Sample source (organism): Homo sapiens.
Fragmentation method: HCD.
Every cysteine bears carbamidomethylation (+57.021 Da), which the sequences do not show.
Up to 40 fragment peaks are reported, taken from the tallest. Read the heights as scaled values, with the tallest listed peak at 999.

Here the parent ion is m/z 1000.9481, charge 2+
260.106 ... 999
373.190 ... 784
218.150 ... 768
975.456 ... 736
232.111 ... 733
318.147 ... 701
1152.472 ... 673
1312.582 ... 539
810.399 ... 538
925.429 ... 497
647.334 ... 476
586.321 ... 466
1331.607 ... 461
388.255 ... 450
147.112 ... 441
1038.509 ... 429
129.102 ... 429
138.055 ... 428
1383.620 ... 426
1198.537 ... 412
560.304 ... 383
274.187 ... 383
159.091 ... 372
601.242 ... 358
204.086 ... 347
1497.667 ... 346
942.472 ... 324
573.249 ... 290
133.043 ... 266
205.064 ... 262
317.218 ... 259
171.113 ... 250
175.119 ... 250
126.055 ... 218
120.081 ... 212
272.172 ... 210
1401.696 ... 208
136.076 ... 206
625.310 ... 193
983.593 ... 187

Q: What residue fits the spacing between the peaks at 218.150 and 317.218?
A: The observed gap, 99.068, agrees with the residue mass of valine (V), 99.068.

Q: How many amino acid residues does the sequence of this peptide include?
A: Number of residues: 18.

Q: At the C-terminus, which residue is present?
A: Lysine (K).

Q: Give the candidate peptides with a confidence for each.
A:
#1 IGM(+15.99)WNANCLDYSGDAVAK (99%)

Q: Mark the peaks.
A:
* 147.112 = y1
* 218.150 = y2
* 317.218 = y3
* 388.255 = y4
* 560.304 = y6
* 647.334 = y7
* 810.399 = y8
* 925.429 = y9
* 1038.509 = y10
* 1198.537 = y11
* 1312.582 = y12
* 1383.620 = y13
* 1497.667 = y14
* 171.113 = b2
* 318.147 = b3
* 129.102 = y1-H2O
* 601.242 = b5-NH3
* 625.310 = b6-CH4SO
* 205.064 = int. GM(+15.99)
* 133.043 = imm(C(cam))
* 136.076 = imm(Y)
* 159.091 = imm(W)

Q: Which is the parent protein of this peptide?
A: Di-N-acetylchitobiase (CTBS, Q01459), residues 351 to 368.

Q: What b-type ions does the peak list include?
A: b2 and b3.

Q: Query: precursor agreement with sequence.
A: Since the calculated m/z is 1000.9457, the error works out to +2.4 ppm.

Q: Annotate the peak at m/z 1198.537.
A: mz=1198.537; ion=y11; description=the last 11 residues (CLDYSGDAVAK), charge 1+